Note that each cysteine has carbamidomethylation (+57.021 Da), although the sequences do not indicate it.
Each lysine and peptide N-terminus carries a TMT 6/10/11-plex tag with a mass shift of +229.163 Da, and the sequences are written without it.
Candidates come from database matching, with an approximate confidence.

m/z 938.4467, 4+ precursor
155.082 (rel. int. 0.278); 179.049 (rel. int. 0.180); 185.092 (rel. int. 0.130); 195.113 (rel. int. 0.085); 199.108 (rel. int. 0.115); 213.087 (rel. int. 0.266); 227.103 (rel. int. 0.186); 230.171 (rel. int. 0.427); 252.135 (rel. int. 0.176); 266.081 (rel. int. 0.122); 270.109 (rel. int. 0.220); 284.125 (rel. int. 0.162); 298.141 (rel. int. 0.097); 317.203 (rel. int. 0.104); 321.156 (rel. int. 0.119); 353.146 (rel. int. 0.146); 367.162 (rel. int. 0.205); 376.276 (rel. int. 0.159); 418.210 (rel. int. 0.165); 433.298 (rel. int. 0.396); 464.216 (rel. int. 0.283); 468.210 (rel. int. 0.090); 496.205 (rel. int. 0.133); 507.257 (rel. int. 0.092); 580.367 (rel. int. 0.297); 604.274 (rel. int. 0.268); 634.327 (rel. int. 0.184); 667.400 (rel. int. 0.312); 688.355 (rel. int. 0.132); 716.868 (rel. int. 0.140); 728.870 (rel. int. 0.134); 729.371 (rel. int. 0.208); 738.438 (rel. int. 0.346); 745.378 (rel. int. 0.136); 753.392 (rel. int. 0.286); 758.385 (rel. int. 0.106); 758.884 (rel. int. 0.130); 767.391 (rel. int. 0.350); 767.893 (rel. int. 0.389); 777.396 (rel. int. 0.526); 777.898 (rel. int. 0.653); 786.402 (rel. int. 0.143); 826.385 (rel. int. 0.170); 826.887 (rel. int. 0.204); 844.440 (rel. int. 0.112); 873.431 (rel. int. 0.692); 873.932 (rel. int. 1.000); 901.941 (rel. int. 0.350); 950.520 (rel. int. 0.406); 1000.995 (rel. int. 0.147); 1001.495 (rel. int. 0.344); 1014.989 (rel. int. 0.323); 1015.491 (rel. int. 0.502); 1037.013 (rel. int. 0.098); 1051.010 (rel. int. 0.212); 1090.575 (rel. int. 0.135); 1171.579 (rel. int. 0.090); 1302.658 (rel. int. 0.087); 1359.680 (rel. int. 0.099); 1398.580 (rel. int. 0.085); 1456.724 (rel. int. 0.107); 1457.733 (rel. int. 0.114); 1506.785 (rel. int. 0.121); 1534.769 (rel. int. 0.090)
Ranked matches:
1. SSTEARPGTSTAGTPDGPEAPPGPDAS[Phospho]PDASFGK | 99%
Monoisotopic mass: 3749.7464 Da | Share of listed intensity explained: 73% | Precursor neutral mass: 3749.758 Da | Order not fixed by the main ion series: S2-E4, A5-A12, P15-D16, P18-E19, P21-S27, P28-D29
Assigned peaks: 873.932 = b16 2+ 13C | 873.431 = b16 2+ | 777.898 = y14-H3PO4 2+ 13C | 777.396 = y14-H3PO4 2+ | 1015.491 = b19 2+ 13C | 230.171 = intact tag | 950.520 = y7 | 433.298 = y2 | 767.893 = b14 2+ 13C | 901.941 = b17 2+ | 767.391 = b14 2+ | 738.438 = y5 | 1014.989 = b19 2+ | 667.400 = y4 | 580.367 = y3 | 464.216 = int. PPGPD | 270.109 = int. PDG | 729.371 = y13-H3PO4 2+ 13C | 367.162 = int. PDGP | 826.887 = y14 2+ 13C | 634.327 = b4 | 252.135 = int. PPG | 826.385 = y14 2+ | 284.125 = int. GPE | 376.276 = y1 | 716.868 = b13 2+ | 1090.575 = y9-H3PO4 | 728.870 = y13-H3PO4 2+ | 496.205 = int. PDGPE | 688.355 = b12 2+ | 758.884 = b14-NH3 2+ | 1457.733 = y13-H3PO4 13C | 844.440 = b6-NH3 | 1456.724 = y13-H3PO4 | 758.385 = b14-H2O 2+ | 317.203 = b1 | 1359.680 = y12-H3PO4 | 298.141 = int. PEA | 1302.658 = y11-H3PO4

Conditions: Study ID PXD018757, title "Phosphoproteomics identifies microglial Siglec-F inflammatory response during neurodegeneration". The sample was prepared from Mus musculus. Experimental condition: method: TMT labelled, phosphopeptide enrichment, LC-MS/MS. The peptides come from proteins digested with trypsin. The method of fragmentation was HCD.